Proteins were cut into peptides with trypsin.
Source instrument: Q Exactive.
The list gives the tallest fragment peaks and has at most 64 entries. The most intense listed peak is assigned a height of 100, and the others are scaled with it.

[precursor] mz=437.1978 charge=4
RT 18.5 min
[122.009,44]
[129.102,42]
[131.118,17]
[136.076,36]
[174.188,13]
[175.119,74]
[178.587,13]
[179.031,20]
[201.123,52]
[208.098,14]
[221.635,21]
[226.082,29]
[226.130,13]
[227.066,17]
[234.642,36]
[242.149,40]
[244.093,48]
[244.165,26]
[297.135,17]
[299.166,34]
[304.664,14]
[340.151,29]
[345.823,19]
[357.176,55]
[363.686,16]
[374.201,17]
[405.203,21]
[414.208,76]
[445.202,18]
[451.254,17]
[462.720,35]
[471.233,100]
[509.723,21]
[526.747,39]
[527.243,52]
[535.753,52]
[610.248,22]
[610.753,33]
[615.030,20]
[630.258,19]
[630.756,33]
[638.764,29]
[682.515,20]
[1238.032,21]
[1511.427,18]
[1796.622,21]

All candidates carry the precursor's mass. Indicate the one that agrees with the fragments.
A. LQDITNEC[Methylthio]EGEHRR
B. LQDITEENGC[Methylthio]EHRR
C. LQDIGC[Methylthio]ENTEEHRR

LQDIGC[Methylthio]ENTEEHRR, choice C. How many b and y ions match? 6 for A, 6 for B and 11 for C.

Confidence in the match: very high
Annotation:
471.233,y7 2+
414.208,y6 2+
175.119,y1
357.176,b3
535.753,y8 2+
527.243,y8-NH3 2+
244.093,int(QD)
242.149,b2
526.747,y8-H2O 2+
234.642,y3 2+
462.720,y7-NH3 2+
299.166,y4 2+
610.753,y9 2+ M+1
638.764,y10 2+
340.151,b3-NH3
610.248,y9 2+
405.203,y6-H2O 2+
630.258,y10-NH3 2+
451.254,y3-NH3
363.686,y5 2+
226.130,y3-NH3 2+